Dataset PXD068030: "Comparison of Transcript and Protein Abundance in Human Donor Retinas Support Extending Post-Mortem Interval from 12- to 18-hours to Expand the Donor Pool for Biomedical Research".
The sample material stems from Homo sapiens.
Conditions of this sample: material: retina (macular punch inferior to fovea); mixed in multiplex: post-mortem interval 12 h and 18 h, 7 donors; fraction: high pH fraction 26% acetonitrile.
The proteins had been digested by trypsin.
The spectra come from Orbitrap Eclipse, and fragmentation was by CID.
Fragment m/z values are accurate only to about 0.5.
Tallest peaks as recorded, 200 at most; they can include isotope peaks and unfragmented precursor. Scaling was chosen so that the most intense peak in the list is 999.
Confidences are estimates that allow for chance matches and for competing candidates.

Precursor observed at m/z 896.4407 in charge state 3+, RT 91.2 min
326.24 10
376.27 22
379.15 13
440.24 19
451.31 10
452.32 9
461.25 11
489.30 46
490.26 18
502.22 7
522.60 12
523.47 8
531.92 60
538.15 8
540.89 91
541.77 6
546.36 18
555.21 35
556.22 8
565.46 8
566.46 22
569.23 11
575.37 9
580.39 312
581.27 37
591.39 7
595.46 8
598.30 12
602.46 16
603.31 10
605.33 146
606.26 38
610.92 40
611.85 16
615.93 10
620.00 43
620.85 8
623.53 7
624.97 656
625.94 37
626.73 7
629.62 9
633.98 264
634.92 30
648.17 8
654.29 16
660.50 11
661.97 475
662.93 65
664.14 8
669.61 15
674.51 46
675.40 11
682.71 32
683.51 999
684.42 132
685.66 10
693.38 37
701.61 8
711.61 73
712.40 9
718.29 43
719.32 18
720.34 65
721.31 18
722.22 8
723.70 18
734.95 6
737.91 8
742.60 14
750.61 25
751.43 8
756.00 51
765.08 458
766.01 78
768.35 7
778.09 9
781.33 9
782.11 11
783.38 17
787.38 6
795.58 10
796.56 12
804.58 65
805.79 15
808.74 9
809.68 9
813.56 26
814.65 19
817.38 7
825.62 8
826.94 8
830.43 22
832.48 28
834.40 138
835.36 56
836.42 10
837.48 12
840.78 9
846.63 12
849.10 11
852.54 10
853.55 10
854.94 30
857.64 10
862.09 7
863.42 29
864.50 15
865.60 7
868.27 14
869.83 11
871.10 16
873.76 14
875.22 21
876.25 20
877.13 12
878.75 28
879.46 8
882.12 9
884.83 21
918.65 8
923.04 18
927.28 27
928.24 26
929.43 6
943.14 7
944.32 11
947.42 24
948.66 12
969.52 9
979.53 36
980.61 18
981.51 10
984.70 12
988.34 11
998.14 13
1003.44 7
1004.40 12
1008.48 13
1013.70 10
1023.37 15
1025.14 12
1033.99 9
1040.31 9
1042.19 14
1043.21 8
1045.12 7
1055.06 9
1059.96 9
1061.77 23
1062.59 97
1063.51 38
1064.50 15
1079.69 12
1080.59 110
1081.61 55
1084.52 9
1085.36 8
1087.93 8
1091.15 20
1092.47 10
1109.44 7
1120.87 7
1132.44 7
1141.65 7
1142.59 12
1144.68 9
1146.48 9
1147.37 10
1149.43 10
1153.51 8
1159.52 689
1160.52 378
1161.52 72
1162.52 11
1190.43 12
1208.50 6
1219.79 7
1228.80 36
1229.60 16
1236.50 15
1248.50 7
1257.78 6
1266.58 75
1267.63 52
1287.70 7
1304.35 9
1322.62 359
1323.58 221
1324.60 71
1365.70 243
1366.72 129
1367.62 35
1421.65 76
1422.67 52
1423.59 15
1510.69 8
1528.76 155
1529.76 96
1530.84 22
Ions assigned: 376.27 b1, 489.30 b2, 490.26 b2 iso1, 540.89 b8 2+, 580.39 y10 2+, 605.33 y5, 606.26 y5 iso1, 633.98 b9 2+, 661.97 y11 2+, 683.51 b10 2+, 693.38 b4, 720.34 y6, 721.31 y6 iso1, 756.00 b11-H2O 2+, 765.08 b11 2+, 813.56 b12 2+, 834.40 y7, 835.36 y7 iso1, 854.94 y14 2+, 947.42 y8, 979.53 b7, 980.61 b7 iso1, 1080.59 b8, 1159.52 y10, 1160.52 y10 iso1, 1266.58 b9, 1267.63 b9 iso1, 1322.62 y11, 1323.58 y11 iso1, 1365.70 b10, 1366.72 b10 iso1, 1421.65 y12, 1422.67 y12 iso1, 1528.76 b11, 1529.76 b11 iso1
Assignment: [TMTpro]-AIGFGNDTWVYPDINDPEFGR (99%)
PTMs: a TMTpro tag on the N-terminus
Formula: C117[13C]7H176N28[15N]2O37
Monoisotopic mass: 2686.2988 Da
Intensity explained: 63%
Bond coverage: 13 of 20
From protein: Cyclic nucleotide-gated channel alpha-1 (CNGA1, P29973)
Position in protein: 320-340
Residues the ladder does not order: G3-F4, G5-D7, P17-R21